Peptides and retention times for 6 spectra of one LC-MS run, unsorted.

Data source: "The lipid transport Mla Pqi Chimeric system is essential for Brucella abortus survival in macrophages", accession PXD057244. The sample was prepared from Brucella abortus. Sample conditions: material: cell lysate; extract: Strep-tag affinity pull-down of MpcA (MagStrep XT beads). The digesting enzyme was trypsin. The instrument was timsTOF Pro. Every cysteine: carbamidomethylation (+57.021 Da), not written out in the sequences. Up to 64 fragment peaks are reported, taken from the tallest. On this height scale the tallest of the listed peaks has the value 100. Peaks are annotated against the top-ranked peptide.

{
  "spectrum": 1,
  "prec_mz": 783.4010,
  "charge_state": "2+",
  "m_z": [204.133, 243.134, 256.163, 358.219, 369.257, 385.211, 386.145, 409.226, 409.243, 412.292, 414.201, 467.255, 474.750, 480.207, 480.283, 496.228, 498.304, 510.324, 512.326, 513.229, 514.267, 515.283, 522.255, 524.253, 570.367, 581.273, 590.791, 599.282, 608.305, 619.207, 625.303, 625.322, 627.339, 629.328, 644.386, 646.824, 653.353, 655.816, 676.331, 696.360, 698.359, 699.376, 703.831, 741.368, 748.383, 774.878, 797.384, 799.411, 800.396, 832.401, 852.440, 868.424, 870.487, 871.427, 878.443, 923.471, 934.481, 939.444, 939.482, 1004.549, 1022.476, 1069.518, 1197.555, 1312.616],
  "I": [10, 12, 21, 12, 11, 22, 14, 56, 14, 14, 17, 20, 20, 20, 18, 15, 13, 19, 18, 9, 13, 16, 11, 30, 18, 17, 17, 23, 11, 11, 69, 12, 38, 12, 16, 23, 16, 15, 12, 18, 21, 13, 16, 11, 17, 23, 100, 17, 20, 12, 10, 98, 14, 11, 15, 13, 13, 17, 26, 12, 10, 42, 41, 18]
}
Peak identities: {"243.134": "LE internal", "256.163": "b3", "369.257": "b4", "409.226": "y3", "480.283": "b5-18", "524.253": "y4", "599.282": "y11^2", "625.303": "y5", "627.339": "b6", "646.824": "y12-18^2", "655.816": "y12^2", "698.359": "b7", "774.878": "precursor-17^2", "797.384": "y7", "852.440": "b9-18", "868.424": "y8", "923.471": "b10-18", "939.482": "y9", "1197.555": "y11"}
Likeliest peptide: AALLEEAATATDPHR
Chance of being right: 99%
Eluted at 29.0 min

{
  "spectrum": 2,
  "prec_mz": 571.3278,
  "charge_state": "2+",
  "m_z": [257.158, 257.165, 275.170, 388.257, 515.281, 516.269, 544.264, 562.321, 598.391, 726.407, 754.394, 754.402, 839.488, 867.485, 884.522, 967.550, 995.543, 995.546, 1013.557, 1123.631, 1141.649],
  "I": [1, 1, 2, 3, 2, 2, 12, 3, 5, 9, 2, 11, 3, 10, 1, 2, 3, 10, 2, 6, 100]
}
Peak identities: {"275.170": "y2", "388.257": "y3", "516.269": "a4", "544.264": "b4", "562.321": "precursor-18^2", "598.391": "y5", "726.407": "a6", "754.402": "b6", "839.488": "a7", "867.485": "b7", "967.550": "a8", "995.543": "b8", "1141.649": "precursor"}
Likeliest peptide: RYSHPLLQK
Chance of being right: 99%
Eluted at 12.0 min

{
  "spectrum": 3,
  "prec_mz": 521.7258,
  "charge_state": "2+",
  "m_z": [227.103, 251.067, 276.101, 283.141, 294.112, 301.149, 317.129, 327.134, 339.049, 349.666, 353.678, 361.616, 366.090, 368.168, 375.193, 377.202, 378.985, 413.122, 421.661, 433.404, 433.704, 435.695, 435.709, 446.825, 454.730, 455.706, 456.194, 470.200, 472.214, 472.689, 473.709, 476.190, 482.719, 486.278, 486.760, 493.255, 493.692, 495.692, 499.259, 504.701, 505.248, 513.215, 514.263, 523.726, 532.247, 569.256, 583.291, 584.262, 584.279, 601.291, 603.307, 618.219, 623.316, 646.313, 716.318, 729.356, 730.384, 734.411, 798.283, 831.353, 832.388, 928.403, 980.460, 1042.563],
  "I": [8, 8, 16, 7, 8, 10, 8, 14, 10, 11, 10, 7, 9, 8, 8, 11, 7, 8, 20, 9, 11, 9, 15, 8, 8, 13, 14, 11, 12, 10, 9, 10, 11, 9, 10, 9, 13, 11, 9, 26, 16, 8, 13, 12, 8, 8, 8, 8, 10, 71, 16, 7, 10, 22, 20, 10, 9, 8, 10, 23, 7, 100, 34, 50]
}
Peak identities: {"301.149": "y5^2", "327.134": "b3", "349.666": "y6-18^2", "375.193": "y3", "455.706": "y8-18^2", "456.194": "y8-17^2", "513.215": "precursor-17^2", "583.291": "y5-18", "584.262": "y5-17", "601.291": "y5", "716.318": "y6", "831.353": "y7", "928.403": "y8"}
Likeliest peptide: NPDDPEAER
Chance of being right: 99%
Eluted at 8.5 min

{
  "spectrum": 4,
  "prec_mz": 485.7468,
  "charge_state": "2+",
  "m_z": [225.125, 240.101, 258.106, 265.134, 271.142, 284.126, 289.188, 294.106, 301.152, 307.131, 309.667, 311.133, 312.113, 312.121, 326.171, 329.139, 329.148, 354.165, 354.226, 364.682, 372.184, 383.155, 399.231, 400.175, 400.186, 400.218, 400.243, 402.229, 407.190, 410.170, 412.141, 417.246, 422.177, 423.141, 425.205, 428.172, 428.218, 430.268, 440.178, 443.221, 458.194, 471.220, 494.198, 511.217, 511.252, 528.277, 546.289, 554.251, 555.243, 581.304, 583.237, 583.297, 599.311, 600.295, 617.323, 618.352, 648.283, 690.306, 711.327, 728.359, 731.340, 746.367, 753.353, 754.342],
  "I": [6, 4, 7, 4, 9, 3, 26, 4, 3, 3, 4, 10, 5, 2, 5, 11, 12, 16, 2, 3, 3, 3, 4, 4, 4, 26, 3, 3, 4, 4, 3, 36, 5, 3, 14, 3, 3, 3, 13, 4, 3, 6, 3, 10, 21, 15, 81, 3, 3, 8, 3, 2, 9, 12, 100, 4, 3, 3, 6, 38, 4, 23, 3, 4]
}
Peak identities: {"225.125": "b2", "265.134": "y5-17^2", "271.142": "QAA internal", "289.188": "y3", "311.133": "AEQ-18 internal", "326.171": "a3", "329.148": "AEQ internal", "354.165": "b3", "364.682": "y7-18^2", "400.186": "AEQA internal", "400.218": "y4-17", "407.190": "b4-18", "417.246": "y4", "425.205": "b4", "528.277": "y5-18", "546.289": "y5", "554.251": "b5", "599.311": "y6-18", "600.295": "y6-17", "617.323": "y6", "728.359": "y7-18", "746.367": "y7", "753.353": "b7"}
Likeliest peptide: [-17.0265]-QLEAEQAAK
Chance of being right: 99%
Eluted at 19.0 min

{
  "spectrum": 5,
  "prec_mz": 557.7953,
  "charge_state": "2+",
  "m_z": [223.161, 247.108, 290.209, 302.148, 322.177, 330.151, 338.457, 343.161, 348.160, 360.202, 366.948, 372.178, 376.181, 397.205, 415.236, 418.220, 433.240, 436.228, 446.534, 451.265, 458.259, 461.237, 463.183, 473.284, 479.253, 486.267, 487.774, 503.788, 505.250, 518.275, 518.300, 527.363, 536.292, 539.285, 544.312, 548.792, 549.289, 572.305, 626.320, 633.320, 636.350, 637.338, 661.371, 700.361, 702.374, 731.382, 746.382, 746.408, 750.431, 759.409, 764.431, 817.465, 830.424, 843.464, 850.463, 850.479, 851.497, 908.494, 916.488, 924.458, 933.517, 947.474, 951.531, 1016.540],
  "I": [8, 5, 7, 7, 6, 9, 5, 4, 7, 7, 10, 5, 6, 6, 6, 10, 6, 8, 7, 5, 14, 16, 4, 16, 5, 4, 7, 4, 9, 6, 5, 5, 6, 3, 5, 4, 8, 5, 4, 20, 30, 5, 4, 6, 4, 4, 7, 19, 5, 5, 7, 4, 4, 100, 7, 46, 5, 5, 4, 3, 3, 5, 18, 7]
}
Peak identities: {"247.108": "b2-18", "348.160": "b3-18", "360.202": "y3", "461.237": "b4-18", "473.284": "y4", "479.253": "b4", "548.792": "precursor-18^2", "549.289": "precursor-17^2", "636.350": "y5", "850.479": "y7", "933.517": "y8-18", "951.531": "y8"}
Likeliest peptide: YTTIYLANR
Chance of being right: 90%
Eluted at 27.1 min

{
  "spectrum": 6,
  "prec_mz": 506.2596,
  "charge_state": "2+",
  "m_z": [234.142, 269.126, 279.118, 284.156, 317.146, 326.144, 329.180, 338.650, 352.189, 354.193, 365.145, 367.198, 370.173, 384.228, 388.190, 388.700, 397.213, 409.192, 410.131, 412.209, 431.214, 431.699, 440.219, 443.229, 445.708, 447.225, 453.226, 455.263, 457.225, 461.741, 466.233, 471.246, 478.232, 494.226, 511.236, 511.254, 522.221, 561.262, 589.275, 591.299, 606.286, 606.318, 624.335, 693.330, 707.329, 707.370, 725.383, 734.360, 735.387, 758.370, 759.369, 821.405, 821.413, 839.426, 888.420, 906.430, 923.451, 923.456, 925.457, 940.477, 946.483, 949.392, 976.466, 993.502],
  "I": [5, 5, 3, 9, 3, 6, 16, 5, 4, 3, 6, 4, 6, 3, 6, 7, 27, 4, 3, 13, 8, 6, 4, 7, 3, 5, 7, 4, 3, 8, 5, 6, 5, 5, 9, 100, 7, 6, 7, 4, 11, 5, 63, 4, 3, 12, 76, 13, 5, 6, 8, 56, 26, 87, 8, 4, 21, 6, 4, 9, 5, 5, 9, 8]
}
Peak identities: {"234.142": "y2", "269.126": "b3-18", "317.146": "TNT internal", "329.180": "NTI internal", "354.193": "y6-18^2", "365.145": "NYS internal", "370.173": "b4-18", "388.190": "b4", "397.213": "y3", "443.229": "NTIN internal", "461.741": "y8-18^2", "478.232": "INYS internal", "494.226": "y4-17", "511.254": "y4", "606.318": "y5-18", "624.335": "y5", "707.370": "y6-18", "725.383": "y6", "821.413": "y7-18", "839.426": "y7", "923.451": "y8-17", "940.477": "y8"}
Likeliest peptide: ATNTINYSK
Chance of being right: 99%
Eluted at 11.7 min